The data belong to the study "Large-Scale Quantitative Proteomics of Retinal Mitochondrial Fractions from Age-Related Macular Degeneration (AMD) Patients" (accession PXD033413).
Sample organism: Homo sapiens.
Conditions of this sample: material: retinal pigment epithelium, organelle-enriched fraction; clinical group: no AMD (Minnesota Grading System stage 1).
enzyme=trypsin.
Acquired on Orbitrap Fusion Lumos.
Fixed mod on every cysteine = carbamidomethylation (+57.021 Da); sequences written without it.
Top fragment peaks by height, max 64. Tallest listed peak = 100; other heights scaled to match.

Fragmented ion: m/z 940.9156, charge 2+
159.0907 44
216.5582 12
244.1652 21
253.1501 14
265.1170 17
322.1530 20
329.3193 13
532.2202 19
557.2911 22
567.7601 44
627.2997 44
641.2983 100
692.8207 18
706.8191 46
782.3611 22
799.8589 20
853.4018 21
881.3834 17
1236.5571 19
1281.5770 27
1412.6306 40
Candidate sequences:
1. TTEEALHASHGFMWYT	high, 99%
Modifications: none
Elemental formula: C85H117N21O26S
Monoisotopic mass: 1879.8199 Da
Mass error: -1.7 ppm
Matched intensity: 77%
Bonds covered: 8 of 15
Protein's organism: Homo sapiens
Measured neutral mass: 1879.817 Da
Residues the ladder does not order: T1-A5, L6-H7, S9-G11
Fragment matches: immonium W (159.0907) | y2-18 (265.1170) | b5 (532.2202) | b11(2+) (567.7601) | b6-18 (627.2997) | b12(2+) (641.2983) | b13(2+) (706.8191) | b7 (782.3611) | b14(2+) (799.8589) | b8 (853.4018) | b15(2+) (881.3834) | b12 (1281.5770) | b13 (1412.6306)